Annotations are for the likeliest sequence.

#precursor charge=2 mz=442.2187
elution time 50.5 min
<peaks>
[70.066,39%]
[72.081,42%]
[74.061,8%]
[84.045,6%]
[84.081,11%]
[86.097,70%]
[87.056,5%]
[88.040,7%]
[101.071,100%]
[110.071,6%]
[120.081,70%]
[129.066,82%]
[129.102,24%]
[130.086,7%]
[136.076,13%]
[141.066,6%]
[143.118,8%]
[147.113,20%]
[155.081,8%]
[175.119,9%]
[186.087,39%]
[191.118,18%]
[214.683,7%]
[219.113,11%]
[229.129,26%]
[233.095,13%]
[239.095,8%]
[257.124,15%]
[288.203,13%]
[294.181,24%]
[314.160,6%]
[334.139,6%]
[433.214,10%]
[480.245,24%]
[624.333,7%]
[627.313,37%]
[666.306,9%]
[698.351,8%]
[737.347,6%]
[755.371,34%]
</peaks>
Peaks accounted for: y1 = 147.11, y2 = 294.18, y4 = 480.25, y5 = 627.31, y5++ = 314.16, y6 = 698.35, y7 = 755.37, b2 = 129.07, b3 = 186.09, b4 = 257.12, y1-H2O = 129.10, y1-NH3 = 130.09, a2 = 101.07, a4 = 229.13, prec-H2O++ = 433.21, int. AF-CO = 191.12, int. AF = 219.11, int. FGE = 334.14, E-H2O immonium = 84.05, K-NH3 immonium = 84.08, F immonium = 120.08
Best hit: GAGAFGEFK
Conf.: secure, 99%
Modified residues: none | Chemical formula: C41H58N10O12 | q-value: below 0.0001 | Organism: Cryptococcus neoformans | Order taken from the database: G1-A2, G6-E7

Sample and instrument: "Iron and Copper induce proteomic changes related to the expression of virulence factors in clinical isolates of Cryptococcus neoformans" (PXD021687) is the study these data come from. The sample was sourced from Cryptococcus neoformans VNI. Recorded for this sample: strain: clinical isolate 2807 (VNI); material: cytoplasmic protein extract of yeast cells; medium: minimal medium. Enzyme: trypsin. Data were collected on Q Exactive HF.